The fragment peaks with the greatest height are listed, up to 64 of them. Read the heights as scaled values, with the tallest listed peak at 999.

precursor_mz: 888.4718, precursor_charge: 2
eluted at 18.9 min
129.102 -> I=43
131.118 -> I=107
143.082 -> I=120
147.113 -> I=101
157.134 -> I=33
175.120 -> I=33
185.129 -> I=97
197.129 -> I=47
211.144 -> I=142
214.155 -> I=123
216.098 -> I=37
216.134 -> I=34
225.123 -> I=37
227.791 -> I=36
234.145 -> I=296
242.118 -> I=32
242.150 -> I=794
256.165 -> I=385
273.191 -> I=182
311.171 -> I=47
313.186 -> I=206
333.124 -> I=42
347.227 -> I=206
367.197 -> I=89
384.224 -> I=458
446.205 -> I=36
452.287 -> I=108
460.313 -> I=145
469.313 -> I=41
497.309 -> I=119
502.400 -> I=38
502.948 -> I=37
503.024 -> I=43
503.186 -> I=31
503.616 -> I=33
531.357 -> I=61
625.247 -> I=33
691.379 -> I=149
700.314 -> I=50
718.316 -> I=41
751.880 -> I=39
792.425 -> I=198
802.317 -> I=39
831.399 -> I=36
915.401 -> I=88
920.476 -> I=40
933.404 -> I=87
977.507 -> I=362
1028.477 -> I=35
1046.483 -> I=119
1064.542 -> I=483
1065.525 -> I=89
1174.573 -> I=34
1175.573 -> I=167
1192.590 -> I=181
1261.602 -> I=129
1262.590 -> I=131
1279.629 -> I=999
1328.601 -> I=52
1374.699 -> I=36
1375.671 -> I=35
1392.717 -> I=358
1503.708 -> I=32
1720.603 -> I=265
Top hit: AALQISQSGQTC[Carbamidomethyl]ALLSK (confidence 0.99)
Mods: carbamidomethylation on C12; Calculated mass: 1774.9247 Da; Mass error: +2.4 ppm; Share of listed intensity explained: 77%; Bonds covered: 15 of 16; Protein's organism: Escherichia coli; Precursor neutral mass: 1774.929 Da
Identified fragments: 129.102 = y1-H2O, 143.082 = b2, 147.113 = y1, 157.134 = internal AL-CO, 185.129 = internal AL, 214.155 = internal LQ-CO, 216.098 = internal SQ, 216.134 = y2-H2O, 234.145 = y2, 242.150 = internal LQ, 256.165 = b3, 313.186 = internal ALQ, 333.124 = internal TC[Carbamidomethyl]A, 347.227 = y3, 367.197 = b4-NH3, 384.224 = b4, 446.205 = internal TC[Carbamidomethyl]AL, 460.313 = y4, 469.313 = a5, 497.309 = b5, 531.357 = y5, 691.379 = y6, 751.880 = y14-H2O^2, 792.425 = y7, 920.476 = y8, 977.507 = y9, 1064.542 = y10, 1174.573 = y11-H2O, 1175.573 = y11-NH3, 1192.590 = y11, 1262.590 = y12-NH3, 1279.629 = y12, 1374.699 = y13-H2O, 1375.671 = y13-NH3, 1392.717 = y13

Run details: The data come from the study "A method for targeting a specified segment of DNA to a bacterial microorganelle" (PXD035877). The sample material stems from Escherichia coli. Strep-Tactin XT affinity-purified microcompartments separated by SDS-PAGE; ~5 mm gel bands reduced, alkylated, trypsin digested; nano C18 LC with NanoMate electrospray, Bruker solariX XR FT-ICR, HCD MS/MS, Sequest HT search. Sample details: strain: JW0336 (Keio collection, lacI deletion); material: affinity-purified Pdu microcompartments; treatment: L-arabinose induction; dose: 0.4% L-arabinose; time: 1 h induction; medium: M9 minimal medium with 0.2% glucose; extract: SDS-PAGE gel band tryptic digest; method: nanoLC C18, solariX XR FT-ICR, HCD MS/MS. The proteins were cleaved with trypsin. Precursors were fragmented using HCD.